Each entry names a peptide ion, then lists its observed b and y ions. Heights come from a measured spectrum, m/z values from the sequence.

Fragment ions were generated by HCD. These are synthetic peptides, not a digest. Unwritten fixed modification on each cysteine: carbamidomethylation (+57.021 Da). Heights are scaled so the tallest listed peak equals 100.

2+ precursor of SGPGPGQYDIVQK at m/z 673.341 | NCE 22
```
147.113[3] y1
242.114[1] b3
275.171[4] y2
299.135[8] b4
374.240[4] y3
396.188[1] b5
453.209[1] b6
487.324[2] y4
524.277[7] y9^2+
552.788[1] y10^2+
581.268[2] b7
601.314[100] y11^2+
602.351[2] y5
629.825[7] y12^2+
744.331[1] b8
765.414[5] y6
859.358[2] b9
893.473[2] y7
950.494[2] y8
972.442[3] b10
1047.547[15] y9
1071.510[4] b11
1104.568[5] y10
1199.569[3] b12
1201.621[1] y11
```

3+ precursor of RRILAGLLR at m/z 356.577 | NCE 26
```
157.108[12] b2^2+
175.119[76] y1
270.192[7] b4^2+
288.203[100] y2
334.222[14] b6^2+
390.764[88] b7^2+
401.287[22] y3
447.306[72] b8^2+
456.311[44] y8^2+
458.309[98] y4
529.346[81] y5
642.430[14] y6
755.514[17] y7
780.520[9] b7
```

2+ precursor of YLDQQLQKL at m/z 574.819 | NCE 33
```
132.102[24] y1
260.197[61] y2
277.155[27] b2
388.255[14] y3
392.182[14] b3
501.340[14] y4
520.240[7] b4
629.398[13] y5
648.299[10] b5
757.457[18] y6
761.383[7] b6
872.484[100] y7
889.441[7] b7
985.568[26] y8
```